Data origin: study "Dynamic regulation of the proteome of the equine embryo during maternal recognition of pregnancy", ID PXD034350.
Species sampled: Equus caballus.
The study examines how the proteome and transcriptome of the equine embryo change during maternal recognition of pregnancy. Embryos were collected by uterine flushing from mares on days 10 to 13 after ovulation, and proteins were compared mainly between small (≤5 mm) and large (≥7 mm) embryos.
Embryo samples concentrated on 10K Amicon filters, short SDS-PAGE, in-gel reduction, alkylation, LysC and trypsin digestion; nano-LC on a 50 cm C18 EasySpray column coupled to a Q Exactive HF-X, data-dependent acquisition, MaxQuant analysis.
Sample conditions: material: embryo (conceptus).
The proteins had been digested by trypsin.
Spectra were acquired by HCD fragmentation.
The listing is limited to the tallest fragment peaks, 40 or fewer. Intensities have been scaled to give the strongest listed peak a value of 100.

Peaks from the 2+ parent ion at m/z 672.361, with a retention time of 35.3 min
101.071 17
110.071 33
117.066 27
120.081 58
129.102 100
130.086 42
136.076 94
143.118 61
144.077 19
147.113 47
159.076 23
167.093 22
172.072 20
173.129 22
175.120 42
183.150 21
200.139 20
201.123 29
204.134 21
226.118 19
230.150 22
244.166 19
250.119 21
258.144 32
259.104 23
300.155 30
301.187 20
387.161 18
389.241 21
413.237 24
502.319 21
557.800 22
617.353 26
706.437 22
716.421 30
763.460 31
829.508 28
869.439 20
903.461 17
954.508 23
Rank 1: [Carbamidomethyl]-SNQQLVDIIEK
Probability correct: 0.75
Precursor neutral mass: 1342.707 Da
What each peak is: 147.113: y1, 389.241: y3, 502.319: y4, 617.353: y5, 716.421: y6, 829.508: y7, 259.104: b2, 387.161: b3, 129.102: y1-H2O, 130.086: y1-NH3, 258.144: y2-H2O, 117.066: a1, 101.071: immonium Q